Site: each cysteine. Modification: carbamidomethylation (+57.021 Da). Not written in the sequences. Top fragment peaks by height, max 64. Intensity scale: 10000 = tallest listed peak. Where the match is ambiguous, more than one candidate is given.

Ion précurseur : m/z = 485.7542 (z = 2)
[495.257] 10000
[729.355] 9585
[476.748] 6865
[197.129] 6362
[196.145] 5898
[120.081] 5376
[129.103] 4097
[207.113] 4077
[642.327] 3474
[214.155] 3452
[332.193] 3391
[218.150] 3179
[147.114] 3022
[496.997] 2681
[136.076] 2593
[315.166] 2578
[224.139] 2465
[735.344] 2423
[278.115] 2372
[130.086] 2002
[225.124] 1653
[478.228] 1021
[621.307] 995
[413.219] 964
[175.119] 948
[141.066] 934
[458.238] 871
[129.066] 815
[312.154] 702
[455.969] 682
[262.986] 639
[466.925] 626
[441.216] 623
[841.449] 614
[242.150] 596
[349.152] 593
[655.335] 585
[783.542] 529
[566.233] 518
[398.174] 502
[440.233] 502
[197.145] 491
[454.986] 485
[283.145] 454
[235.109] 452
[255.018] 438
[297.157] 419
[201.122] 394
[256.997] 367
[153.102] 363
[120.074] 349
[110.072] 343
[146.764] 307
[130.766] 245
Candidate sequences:
1) QLSFYNAK - 99%
Mods: none; Mass error: +1.9 ppm; Cleavages seen: 6 of 7; Protein match: E3 ubiquitin-protein ligase TRIM69 (TRIM69, Q86WT6); Taxon: Homo sapiens; Precursor neutral mass: 969.494 Da
Marked peaks:
495.26,y4
729.36,y6
476.75,prec-H2O²⁺
120.08,Imm-F
129.10,y1-H2O
207.11,internal-SF-CO
642.33,y5
214.16,a2
332.19,y3
218.15,y2
147.11,y1
136.08,Imm-Y
315.17,y3-NH3
224.14,b2-H2O
735.34,b6-H2O
278.12,internal-YN
130.09,y1-NH3
225.12,b2-NH3
478.23,y4-NH3
621.31,b5-H2O
458.24,b4-H2O
312.15,b3-NH3
242.15,b2
349.15,internal-YNA
398.17,internal-SFY
235.11,internal-SF
201.12,y2-NH3

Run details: The sample derives from Homo sapiens. Method used for fragmentation: HCD.